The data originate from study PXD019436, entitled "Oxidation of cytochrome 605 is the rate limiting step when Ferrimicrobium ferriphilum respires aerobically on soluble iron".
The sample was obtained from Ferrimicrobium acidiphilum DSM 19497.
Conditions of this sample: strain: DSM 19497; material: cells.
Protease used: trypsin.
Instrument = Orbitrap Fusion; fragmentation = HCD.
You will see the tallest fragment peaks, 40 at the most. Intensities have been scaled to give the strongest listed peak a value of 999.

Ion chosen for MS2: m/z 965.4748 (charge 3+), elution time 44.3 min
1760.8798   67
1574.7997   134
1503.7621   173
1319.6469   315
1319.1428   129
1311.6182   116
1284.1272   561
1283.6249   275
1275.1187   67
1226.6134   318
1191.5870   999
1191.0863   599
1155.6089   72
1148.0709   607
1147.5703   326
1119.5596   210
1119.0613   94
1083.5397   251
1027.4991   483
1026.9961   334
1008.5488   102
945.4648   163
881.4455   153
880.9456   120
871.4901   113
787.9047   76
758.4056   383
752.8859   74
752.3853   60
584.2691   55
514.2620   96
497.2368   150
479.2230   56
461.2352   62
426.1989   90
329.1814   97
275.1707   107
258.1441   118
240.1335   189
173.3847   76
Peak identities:
- 275.1707: y3
- 461.2352: y5
- 758.4056: y8
- 871.4901: y9
- 1008.5488: y10
- 1155.6089: y11
- 1503.7621: y15
- 752.3853: y15²⁺
- 1574.7997: y16
- 787.9047: y16²⁺
- 1760.8798: y17
- 880.9456: y17²⁺
- 945.4648: y18²⁺
- 1026.9961: y19²⁺
- 1083.5397: y20²⁺
- 1119.0613: y21²⁺
- 1147.5703: y22²⁺
- 1191.0863: y23²⁺
- 1226.6134: y24²⁺
- 1283.6249: y25²⁺
- 1319.1428: y26²⁺
- 258.1441: b3
- 329.1814: b4
- 514.2620: b6
- 1275.1187: y25-NH3²⁺
- 240.1335: b3-H2O
- 426.1989: b5-NH3
- 497.2368: b6-NH3
- 584.2691: b7-NH3
- 752.8859: y15²⁺ iso1
- 881.4455: y17²⁺ iso1
- 1027.4991: y19²⁺ iso1
- 1119.5596: y21²⁺ iso1
- 1148.0709: y22²⁺ iso1
- 1191.5870: y23²⁺ iso1
- 1284.1272: y25²⁺ iso1
- 1319.6469: y26²⁺ iso1
Suggested sequence: GSIANASGALYEWAGGYAFHLPTVADAGK
Conf.: confident
Modified residues: none
Monoisotopic mass: 2893.4035 Da
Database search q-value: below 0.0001
Precursor neutral mass: 2893.403 Da
Order taken from the database: G1-I3, G15-A18, P22-V24, A25-D26, A27-K29